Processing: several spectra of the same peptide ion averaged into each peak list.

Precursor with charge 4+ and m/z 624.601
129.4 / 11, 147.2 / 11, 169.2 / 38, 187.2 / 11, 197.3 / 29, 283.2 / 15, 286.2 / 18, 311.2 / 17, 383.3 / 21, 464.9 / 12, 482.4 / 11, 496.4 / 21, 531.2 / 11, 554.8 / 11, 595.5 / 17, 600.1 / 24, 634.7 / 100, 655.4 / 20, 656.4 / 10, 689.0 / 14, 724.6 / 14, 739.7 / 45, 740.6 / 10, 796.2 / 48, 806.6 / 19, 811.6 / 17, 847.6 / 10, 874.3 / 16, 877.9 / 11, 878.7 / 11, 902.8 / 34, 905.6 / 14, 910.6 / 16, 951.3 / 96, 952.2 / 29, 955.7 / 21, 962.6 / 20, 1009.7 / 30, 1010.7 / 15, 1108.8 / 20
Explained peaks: 147.2 = y1 +K; 655.4 = y6; 811.6 = y7 +R; 910.6 = y8 +V; 1009.7 = y9 +V; 1108.8 = y10 +V; 689.0 = y12^2+ +MH; 739.7 = y13^2+ +T; 796.2 = y14^2+ +I; 531.2 = y14^3+; 874.3 = y16^2+ +GV; 902.8 = y17^2+ +G; 951.3 = y18^2+ +P; 634.7 = y18^3+; 197.3 = b2 +VP; 482.4 = b5 +VGE; 595.5 = b6 +I; 806.6 = b9 +PGG; 905.6 = b10 +V; 169.2 = a2; 656.4 = y6 13C; 1010.7 = y9 13C
Proposed peptide: VPVGEIPGGVITMHVVVRPPQADK (prob. 99%)
Bonds covered: 15 of 23; Order taken from the database: V1-P2, V3-E5, M13-H14, P19-D23

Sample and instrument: Sample: Zea mays. Fragmentation by HCD. Low-resolution MS/MS; allow 0.5 m/z on fragment masses.